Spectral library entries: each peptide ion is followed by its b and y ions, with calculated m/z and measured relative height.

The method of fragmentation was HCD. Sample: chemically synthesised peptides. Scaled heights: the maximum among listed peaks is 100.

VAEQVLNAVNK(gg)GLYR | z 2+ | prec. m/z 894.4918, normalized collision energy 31
171.113 16 b2
175.119 10 y1
300.155 15 b3
338.182 12 y2
428.214 53 b4
451.266 4 y3
508.288 25 y4
527.282 29 b5
574.812 3 y9^2
631.354 3 y10^2
640.366 7 b6
680.888 3 y11^2
744.918 3 y12^2
750.426 13 y5
754.409 6 b7
807.436 1 b14^2
809.439 7 y13^2
825.446 11 b8
844.958 3 y14^2
864.469 47 y6
924.515 4 b9
963.537 41 y7
1034.574 45 y8
1148.617 95 y9
1261.701 100 y10
1280.696 1 b11
1360.770 31 y11
1488.828 6 y12
1617.871 1 y13

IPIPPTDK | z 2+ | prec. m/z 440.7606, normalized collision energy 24
147.113 2 y1
211.144 46 b2
279.150 9 y5^2
324.228 10 b3
335.692 3 y6^2
384.219 100 y7^2
460.240 4 y4
557.293 97 y5
670.377 21 y6
734.408 1 b7
767.430 21 y7

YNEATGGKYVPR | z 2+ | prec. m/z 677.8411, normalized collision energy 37
175.119 14 y1
272.172 51 y2
278.114 63 b2
360.214 2 y6^2
371.240 16 y3
388.724 10 y7^2
407.156 26 b3
439.248 14 y8^2
474.767 8 y9^2
478.193 3 b4
534.303 37 y4
539.288 9 y10^2
596.309 6 y11^2
662.398 10 y5
719.420 23 y6
776.441 83 y7
821.379 2 b8
877.489 100 y8
948.526 64 y9
984.442 3 b9
1077.569 43 y10
1191.612 9 y11

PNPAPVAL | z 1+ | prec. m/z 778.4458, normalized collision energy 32
203.139 4 y2
212.103 100 b2
302.207 2 y3
309.156 31 b3
380.193 51 b4
399.260 73 y4
470.297 5 y5
477.246 6 b5
567.350 32 y6
576.314 5 b6
647.351 7 b7
681.393 3 y7

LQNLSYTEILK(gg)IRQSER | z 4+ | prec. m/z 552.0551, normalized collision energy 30
175.119 7 y1
242.150 20 b2
338.180 3 y5^2
356.193 10 b3
381.891 4 y8^3
394.722 7 y6^2
419.586 3 y9^3
469.277 6 b4
496.283 3 y11^3
515.791 39 y7^2
556.309 10 b5
572.333 100 y8^2
617.343 3 y14^3
628.875 99 y9^2
675.353 4 y5
693.397 97 y10^2
719.372 3 b6
743.920 79 y11^2
825.452 22 y12^2
868.968 40 y13^2
925.510 4 y14^2
949.463 6 b8

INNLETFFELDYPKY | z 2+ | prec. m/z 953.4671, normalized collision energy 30
228.134 85 b2
310.176 18 y2
342.177 100 b3
407.229 93 y3
455.261 13 b4
570.292 44 y4
584.304 4 b5
685.319 18 y5
798.403 22 y6
927.446 15 y7
1074.514 28 y8
1221.583 21 y9
1322.630 37 y10
1451.673 34 y11
1564.757 8 y12
1678.800 7 y13

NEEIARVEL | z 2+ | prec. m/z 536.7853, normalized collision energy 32
132.102 13 y1
244.093 42 b2
261.145 2 y2
350.721 2 y6^2
357.182 2 b6^2
373.135 27 b3
486.219 2 b4
516.314 15 y4
587.351 73 y5
700.435 75 y6
713.358 9 b6
829.478 100 y7
941.469 6 b8
958.520 7 y8

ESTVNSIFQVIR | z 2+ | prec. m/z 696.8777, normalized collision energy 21
175.119 29 y1
217.082 4 b2
288.203 24 y2
318.130 15 b3
387.271 17 y3
417.198 17 b4
488.782 5 y8^2
515.330 25 y4
531.241 9 b5
538.317 4 y9^2
588.840 12 y10^2
618.273 5 b6
632.356 3 y11^2
662.398 84 y5
731.357 5 b7
775.482 28 y6
862.515 47 y7
878.425 2 b8
976.557 100 y8
1006.484 2 b9
1075.626 14 y9
1105.552 5 b10
1176.674 6 y10
1218.636 5 b11

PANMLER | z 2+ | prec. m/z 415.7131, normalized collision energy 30
169.097 26 b2
175.119 17 y1
283.140 12 b3
304.162 5 y2
414.181 2 b4
417.246 13 y3
548.286 16 y4
662.329 80 y5
733.366 100 y6